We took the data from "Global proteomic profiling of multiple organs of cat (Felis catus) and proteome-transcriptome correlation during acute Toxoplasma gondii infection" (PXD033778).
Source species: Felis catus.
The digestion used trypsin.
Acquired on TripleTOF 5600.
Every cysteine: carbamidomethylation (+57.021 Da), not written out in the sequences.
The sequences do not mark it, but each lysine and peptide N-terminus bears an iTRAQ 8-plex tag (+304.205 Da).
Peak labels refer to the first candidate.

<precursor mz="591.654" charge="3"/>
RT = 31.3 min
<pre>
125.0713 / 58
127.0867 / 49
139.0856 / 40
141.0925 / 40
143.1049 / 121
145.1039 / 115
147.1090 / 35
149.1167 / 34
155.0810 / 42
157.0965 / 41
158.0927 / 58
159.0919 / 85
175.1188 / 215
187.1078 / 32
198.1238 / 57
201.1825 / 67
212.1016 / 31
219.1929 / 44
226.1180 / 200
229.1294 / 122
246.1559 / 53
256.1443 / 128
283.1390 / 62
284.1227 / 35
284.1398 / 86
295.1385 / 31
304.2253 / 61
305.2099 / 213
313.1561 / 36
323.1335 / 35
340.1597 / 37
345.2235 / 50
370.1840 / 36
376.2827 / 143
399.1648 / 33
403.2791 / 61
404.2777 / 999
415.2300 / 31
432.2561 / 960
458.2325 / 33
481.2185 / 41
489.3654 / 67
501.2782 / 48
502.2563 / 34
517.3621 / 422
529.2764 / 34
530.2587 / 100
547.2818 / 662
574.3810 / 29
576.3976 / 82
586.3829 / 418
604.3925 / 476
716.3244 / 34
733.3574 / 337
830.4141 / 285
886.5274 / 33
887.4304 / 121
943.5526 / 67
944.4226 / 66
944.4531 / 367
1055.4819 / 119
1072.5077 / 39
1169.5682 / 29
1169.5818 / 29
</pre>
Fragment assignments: [(175.1188, "y1 +R"), (246.1559, "y2 +A"), (345.2235, "y3 +V"), (432.2561, "y4 +S"), (547.2818, "y5 +D"), (733.3574, "y6 +W"), (830.4141, "y7 +P"), (887.4304, "y8 +G"), (944.4531, "y9 +G"), (1072.5077, "y10 +Q"), (1169.5682, "y11 +P"), (404.2777, "b1 +V"), (517.3621, "b2 +L"), (604.3925, "b3 +S"), (886.5274, "b6 +PQG"), (943.5526, "b7 +G"), (158.0927, "y1-NH3"), (229.1294, "y2-NH3"), (415.2300, "y4-NH3"), (529.2764, "y5-H2O"), (530.2587, "y5-NH3"), (716.3244, "y6-NH3"), (1055.4819, "y10-NH3"), (586.3829, "b3-H2O"), (376.2827, "a1"), (489.3654, "a2"), (576.3976, "a3"), (127.0867, "int GP-CO"), (155.0810, "int GP"), (187.1078, "int SV"), (198.1238, "int PQ-CO"), (212.1016, "int GGP"), (226.1180, "int PQ"), (256.1443, "int PW-CO"), (283.1390, "int PQG"), (284.1398, "int PW"), (340.1597, "int PQGG"), (399.1648, "int PWD"), (159.0919, "imm W"), (305.2099, "intact tag")]
Candidate: VLSPQGGPWDSVAR - almost certain
Modified residues: only the fixed ones
Chemical formula: C72[13C]7H125N22[15N]O23
Bond coverage: 13 of 13
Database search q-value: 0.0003
Source protein: Ig-like domain-containing protein (AGER, A0ABI8A6S2)
Measured neutral mass: 1771.940 Da
Residues whose order the peaks leave open: none